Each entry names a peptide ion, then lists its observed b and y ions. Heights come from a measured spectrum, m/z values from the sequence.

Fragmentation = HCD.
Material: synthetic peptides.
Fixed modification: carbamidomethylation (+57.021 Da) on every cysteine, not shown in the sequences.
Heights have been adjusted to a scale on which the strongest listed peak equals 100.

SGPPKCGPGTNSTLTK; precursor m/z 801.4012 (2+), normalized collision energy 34
147.113[19] [y1]
242.114[28] [b3]
248.160[54] [y2]
339.166[8] [b4]
361.245[12] [y3]
462.292[11] [y4]
467.261[6] [b5]
527.243[6] [b11++]
549.324[9] [y5]
627.292[15] [b6]
632.322[7] [y12++]
663.367[9] [y6]
680.848[7] [y13++]
684.313[9] [b7]
729.375[100] [y14++]
838.388[6] [b9]
918.489[23] [y9]
975.511[36] [y10]
1053.478[8] [b11]
1135.541[35] [y11]
1263.636[16] [y12]
1354.642[7] [b14]
1360.689[41] [y13]

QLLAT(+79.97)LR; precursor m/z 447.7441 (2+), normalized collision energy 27
175.119[41] [y1]
242.150[21] [b2]
270.631[6] [y4++]
288.203[66] [y2]
327.173[59] [y5++]
355.234[12] [b3]
469.217[22] [y3]
540.254[67] [y4]
653.338[100] [y5]
766.422[11] [y6]

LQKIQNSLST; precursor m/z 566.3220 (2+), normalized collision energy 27
120.066[100] [y1]
207.098[90] [y2]
242.150[61] [b2]
370.245[15] [b3]
406.735[33] [b7++]
483.329[26] [b4]
506.793[26] [b9++]
611.388[27] [b5]
812.462[35] [b7]
890.494[69] [y8]
925.547[53] [b8]

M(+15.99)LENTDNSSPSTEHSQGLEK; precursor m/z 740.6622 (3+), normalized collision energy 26
147.113[5] [y1]
261.127[69] [b2]
276.155[6] [y2]
389.239[1] [y3]
390.169[47] [b3]
399.709[4] [y7++]
446.261[5] [y4]
504.212[8] [b4]
514.754[3] [y9++]
558.270[2] [y10++]
574.320[3] [y5]
605.260[9] [b5]
606.796[46] [y11++]
650.312[19] [y12++]
661.352[13] [y6]
693.828[15] [y13++]
750.850[25] [y14++]
780.318[2] [b14++]
798.410[13] [y7]
808.363[43] [y15++]
823.834[2] [b15++]
834.330[2] [b7]
858.887[42] [y16++]
915.909[94] [y17++]
921.362[3] [b8]
927.453[5] [y8]
972.916[15] [b18++]
980.430[100] [y18++]
1008.394[2] [b9]
1028.501[8] [y9]
1036.972[12] [y19++]
1115.533[4] [y10]
1212.585[33] [y11]
1299.618[6] [y12]
1386.650[3] [y13]
1500.693[2] [y14]

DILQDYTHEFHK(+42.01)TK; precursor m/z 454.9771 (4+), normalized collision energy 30
147.113[6] [y1]
229.118[26] [b2]
248.160[12] [y2]
278.166[2] [y4++]
342.202[3] [b3]
351.700[5] [y5++]
357.186[5] [y8+++]
411.540[3] [y9+++]
418.266[16] [y3]
449.882[5] [y10+++]
484.751[30] [y7++]
492.569[3] [y11+++]
530.263[9] [y12+++]
535.275[24] [y8++]
555.325[12] [y4]
616.807[21] [y9++]
674.320[100] [y10++]
702.393[16] [y5]
738.349[30] [y11++]
831.436[17] [y6]
968.495[8] [y7]
1069.542[3] [y8]

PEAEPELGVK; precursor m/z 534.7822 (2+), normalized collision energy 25
147.113[10] [y1]
227.103[54] [b2]
246.181[2] [y2]
298.140[15] [b3]
303.203[5] [y3]
416.287[9] [y4]
427.182[24] [b4]
642.382[51] [y6]
653.278[4] [b6]
771.425[15] [y7]
823.383[7] [b8]
842.462[100] [y8]
922.452[6] [b9]
971.504[44] [y9]

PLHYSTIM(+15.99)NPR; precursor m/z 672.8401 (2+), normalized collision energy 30
175.119[3] [y1]
211.144[3] [b2]
272.172[5] [y2]
348.203[35] [b3]
386.215[4] [y3]
511.266[9] [b4]
533.250[6] [y4]
567.772[100] [y9++]
598.298[3] [b5]
624.314[11] [y10++]
646.334[6] [y5]
747.382[10] [y6]
834.414[51] [y7]
959.466[4] [b8]
997.477[61] [y8]
1134.536[12] [y9]

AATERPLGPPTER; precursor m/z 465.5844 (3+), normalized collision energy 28
143.081[11] [b2]
175.119[5] [y1]
244.129[2] [b3]
300.161[10] [y5++]
405.209[2] [y3]
502.262[27] [y4]
511.791[9] [y9++]
576.312[15] [y10++]
599.315[5] [y5]
626.836[100] [y11++]
656.336[6] [y6]
662.354[22] [y12++]
796.431[9] [b8]
866.473[5] [y8]